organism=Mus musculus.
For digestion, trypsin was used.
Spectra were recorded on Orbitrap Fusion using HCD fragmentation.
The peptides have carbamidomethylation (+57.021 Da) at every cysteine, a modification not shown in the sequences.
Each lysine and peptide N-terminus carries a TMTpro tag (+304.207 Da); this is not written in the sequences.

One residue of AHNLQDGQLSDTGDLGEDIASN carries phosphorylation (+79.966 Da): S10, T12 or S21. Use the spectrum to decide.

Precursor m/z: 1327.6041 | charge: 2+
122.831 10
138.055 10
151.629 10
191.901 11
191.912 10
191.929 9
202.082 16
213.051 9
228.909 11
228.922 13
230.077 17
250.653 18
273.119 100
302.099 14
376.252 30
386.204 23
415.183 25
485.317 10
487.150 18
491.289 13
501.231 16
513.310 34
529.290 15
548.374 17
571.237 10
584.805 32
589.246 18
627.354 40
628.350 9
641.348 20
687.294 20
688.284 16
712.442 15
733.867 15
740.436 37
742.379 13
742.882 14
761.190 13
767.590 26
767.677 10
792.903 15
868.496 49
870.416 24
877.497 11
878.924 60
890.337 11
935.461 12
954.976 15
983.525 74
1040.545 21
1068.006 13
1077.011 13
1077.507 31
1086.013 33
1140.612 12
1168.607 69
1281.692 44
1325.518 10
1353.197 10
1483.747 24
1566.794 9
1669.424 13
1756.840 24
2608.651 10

S21 accounts for b14²⁺ at 878.924, b18²⁺ at 1086.013 and b14 at 1756.840, which T12 cannot do. Checked against b14²⁺ at 878.924, b18²⁺ at 1086.013 and b14 at 1756.840: S21 fits, no fit for S10. The peptide is AHNLQDGQLSDTGDLGEDIAS[+79.9663]N, with the modification on S21.

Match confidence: very strong
Explained peaks: y2-H3PO4 (202.082), y3-H3PO4 (273.119), int(GED) (302.099), b1 (376.252), y4-H3PO4 (386.204), int(DLGE) (415.183), a2 (485.317), y5-H3PO4 (501.231), b2 (513.310), b3 (627.354), y7-H3PO4 (687.294), a4 (712.442), b11-NH3²⁺ (733.867), b4 (740.436), b11²⁺ (742.379), b11²⁺+i (742.882), b12²⁺ (792.903), b5 (868.496), b14-NH3²⁺ (870.416), b14²⁺ (878.924), b15²⁺ (935.461), b16-H2O²⁺ (954.976), b6 (983.525), b7 (1040.545), b18-H2O²⁺ (1077.011), b18-NH3²⁺ (1077.507), b18²⁺ (1086.013), a8 (1140.612), b8 (1168.607), b9 (1281.692), b11 (1483.747), b12-H2O (1566.794), b14 (1756.840)